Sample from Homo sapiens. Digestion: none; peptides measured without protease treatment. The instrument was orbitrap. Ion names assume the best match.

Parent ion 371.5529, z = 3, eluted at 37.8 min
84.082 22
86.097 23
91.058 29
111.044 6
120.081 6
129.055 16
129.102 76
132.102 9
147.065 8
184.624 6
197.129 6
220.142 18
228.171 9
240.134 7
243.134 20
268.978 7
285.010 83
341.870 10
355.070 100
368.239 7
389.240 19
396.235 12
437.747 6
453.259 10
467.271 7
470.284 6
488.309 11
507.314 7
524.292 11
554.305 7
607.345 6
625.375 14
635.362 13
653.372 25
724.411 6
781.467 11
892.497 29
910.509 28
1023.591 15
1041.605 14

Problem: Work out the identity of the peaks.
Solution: y1 (132.102) | y3 (389.240) | y4 (488.309) | y10 (1041.605) | b4 (396.235) | b5 (467.271) | b6 (524.292) | b8 (724.411) | y2-H2O (243.134) | y10-H2O (1023.591) | a4 (368.239) | int(PRAAG) (453.259) | int(PRAAGT) (554.305) | Imm-K-NH3 (84.082) | Imm-L/I (86.097)

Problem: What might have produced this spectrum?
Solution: APRAAGTVKEL
Estimated confidence: 99%

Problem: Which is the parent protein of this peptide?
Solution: Solute carrier family 38 member 10 (SLC38A10, Q9HBR0), residues 841 to 851.

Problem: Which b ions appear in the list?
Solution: b4, b5, b6 and b8.

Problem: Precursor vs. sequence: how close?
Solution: The theoretical value, m/z 371.5523, yields a relative error of +1.7 ppm.